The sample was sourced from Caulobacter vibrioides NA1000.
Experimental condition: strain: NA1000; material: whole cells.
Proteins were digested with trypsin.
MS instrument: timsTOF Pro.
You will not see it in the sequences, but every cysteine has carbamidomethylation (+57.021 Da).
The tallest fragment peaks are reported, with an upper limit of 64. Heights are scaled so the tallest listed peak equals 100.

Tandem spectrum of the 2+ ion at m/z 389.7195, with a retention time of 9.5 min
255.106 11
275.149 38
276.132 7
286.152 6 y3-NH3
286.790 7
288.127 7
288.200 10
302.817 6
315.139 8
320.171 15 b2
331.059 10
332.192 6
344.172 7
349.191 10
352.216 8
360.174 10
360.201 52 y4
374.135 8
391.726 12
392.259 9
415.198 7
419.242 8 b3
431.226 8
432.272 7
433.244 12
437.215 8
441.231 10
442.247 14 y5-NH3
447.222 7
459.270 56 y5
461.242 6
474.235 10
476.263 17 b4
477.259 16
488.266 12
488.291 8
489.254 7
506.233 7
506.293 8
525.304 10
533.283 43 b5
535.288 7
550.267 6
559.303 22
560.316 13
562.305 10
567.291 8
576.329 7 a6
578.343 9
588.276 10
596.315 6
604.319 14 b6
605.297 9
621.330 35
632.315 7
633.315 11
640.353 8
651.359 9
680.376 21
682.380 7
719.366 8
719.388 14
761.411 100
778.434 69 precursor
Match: RYVGGAR - very likely, 95%
Mods: none
Elemental formula: C33H55N13O9
Mass error: -0.2 ppm
Bonds covered: 5 of 6
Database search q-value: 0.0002
From protein: Alanine racemase (alr, Q9A7Q9)
Location: 358-364
Order not fixed by the main ion series: R1-Y2